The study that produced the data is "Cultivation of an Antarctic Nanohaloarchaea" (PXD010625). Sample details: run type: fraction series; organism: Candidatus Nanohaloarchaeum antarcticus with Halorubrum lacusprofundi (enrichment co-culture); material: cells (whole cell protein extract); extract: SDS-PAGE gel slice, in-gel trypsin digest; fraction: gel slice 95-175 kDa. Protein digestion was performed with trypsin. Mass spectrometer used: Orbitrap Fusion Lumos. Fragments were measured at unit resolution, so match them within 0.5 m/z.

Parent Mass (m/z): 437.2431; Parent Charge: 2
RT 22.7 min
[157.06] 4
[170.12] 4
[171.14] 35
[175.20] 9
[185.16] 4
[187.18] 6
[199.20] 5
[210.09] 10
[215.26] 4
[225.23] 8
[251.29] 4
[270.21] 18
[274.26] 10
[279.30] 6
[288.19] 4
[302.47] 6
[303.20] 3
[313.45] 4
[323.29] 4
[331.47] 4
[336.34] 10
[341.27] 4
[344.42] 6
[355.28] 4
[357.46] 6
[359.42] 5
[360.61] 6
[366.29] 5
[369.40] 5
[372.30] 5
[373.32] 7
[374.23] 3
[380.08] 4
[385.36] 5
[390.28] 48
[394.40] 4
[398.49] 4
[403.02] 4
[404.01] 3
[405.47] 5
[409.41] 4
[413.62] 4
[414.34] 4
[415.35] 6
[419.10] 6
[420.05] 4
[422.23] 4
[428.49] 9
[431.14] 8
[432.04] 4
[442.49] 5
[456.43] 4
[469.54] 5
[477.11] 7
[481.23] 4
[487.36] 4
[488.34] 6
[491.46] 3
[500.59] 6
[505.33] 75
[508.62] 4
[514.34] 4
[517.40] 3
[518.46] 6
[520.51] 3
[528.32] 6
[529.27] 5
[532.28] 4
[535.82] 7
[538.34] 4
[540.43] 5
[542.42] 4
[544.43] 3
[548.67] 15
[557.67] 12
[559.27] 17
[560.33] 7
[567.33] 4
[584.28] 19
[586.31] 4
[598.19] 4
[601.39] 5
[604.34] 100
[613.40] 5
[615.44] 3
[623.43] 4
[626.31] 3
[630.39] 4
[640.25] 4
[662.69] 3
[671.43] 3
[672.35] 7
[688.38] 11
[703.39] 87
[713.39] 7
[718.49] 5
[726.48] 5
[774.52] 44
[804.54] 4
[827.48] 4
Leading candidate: VAVVDGTGR
Estimated confidence: confident
Calculated mass: 872.4716 Da
Precursor mass error: +0.1 ppm
Explained intensity: 47%
Backbone bonds with an ion: 6 of 8
Stretches of unproven order: G6-G8
Annotated peaks: y1 (175.20), y4 (390.28), y5 (505.33), y6 (604.34), y7 (703.39), y8 (774.52), b2 (171.14), b3 (270.21), y6-H2O (586.31), precursor-H2O^2 (428.49)